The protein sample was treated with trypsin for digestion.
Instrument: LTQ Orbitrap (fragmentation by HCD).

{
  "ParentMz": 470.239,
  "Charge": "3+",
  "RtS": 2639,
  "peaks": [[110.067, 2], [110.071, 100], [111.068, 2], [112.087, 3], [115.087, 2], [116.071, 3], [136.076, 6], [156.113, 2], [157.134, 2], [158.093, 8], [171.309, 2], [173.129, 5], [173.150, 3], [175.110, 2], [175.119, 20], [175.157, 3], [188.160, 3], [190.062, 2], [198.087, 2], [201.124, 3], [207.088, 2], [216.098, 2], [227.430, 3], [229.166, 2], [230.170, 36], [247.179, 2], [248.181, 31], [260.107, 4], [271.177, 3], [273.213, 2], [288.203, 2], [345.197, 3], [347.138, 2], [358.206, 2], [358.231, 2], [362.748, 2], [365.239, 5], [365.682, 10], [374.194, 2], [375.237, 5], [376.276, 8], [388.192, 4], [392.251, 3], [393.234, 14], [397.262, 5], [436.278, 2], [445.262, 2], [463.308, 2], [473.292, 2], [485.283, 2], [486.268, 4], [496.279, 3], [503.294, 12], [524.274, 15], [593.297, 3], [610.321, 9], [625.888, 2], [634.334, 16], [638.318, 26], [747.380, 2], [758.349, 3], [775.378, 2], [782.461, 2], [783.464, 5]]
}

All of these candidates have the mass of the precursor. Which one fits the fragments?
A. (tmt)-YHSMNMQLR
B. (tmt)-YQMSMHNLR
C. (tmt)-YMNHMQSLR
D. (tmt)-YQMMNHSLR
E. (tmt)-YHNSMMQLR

Select C ((tmt)-YMNHMQSLR).

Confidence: very strong, 99%
Annotated peaks: [(110.07, "immonium H"), (112.09, "immonium R-NH3"), (136.08, "immonium Y"), (158.09, "y1-NH3"), (173.13, "int. SL-CO"), (175.12, "y1"), (198.09, "int. QS-H2O"), (201.12, "int. SL"), (216.10, "int. QS"), (230.17, "cleaved tag"), (260.11, "int. MQ"), (271.18, "y2-NH3"), (288.20, "y2"), (347.14, "int. MQS"), (358.21, "y3-NH3"), (365.24, "a1"), (375.24, "y3"), (388.19, "b4 2+"), (393.23, "b1"), (485.28, "y4-H2O"), (486.27, "y4-NH3"), (496.28, "a2"), (503.29, "y4"), (524.27, "b2"), (610.32, "a3"), (634.33, "y5"), (638.32, "b3"), (747.38, "a4"), (758.35, "b4-NH3"), (775.38, "b4")]